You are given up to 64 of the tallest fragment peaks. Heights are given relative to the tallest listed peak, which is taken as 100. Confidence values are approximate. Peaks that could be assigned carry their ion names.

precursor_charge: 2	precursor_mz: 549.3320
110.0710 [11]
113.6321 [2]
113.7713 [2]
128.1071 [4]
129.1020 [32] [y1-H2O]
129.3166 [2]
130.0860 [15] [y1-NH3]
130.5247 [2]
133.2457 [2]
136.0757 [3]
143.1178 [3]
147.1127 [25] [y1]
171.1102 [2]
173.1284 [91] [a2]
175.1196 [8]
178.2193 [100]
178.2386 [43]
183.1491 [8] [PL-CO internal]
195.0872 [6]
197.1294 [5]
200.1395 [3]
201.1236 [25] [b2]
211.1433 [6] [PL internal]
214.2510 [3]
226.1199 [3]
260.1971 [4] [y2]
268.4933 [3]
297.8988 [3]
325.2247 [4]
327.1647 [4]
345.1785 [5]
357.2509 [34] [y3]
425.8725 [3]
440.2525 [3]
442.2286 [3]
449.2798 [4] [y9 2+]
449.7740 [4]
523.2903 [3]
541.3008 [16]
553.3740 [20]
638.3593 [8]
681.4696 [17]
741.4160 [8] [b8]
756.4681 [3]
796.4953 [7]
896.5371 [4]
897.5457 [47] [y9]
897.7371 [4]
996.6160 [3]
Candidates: {"ISVGDVLGPLK": "very likely, 90%"}
Chemical formula: C50H88N12O15; Calculated mass: 1096.6492 Da; Matched intensity: 48%; Bonds covered: 4 of 10; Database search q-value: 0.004; Measured neutral mass: 1096.649 Da; Order not fixed by the main ion series: I1-S2, V3-G8

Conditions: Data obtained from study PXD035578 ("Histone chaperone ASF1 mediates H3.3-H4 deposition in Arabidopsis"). The biological source of the sample is Arabidopsis thaliana. The sample: strain: Col-0; method: IP-MS, 140 min gradient, Orbitrap. The protease used was trypsin. Peptides were fragmented with HCD.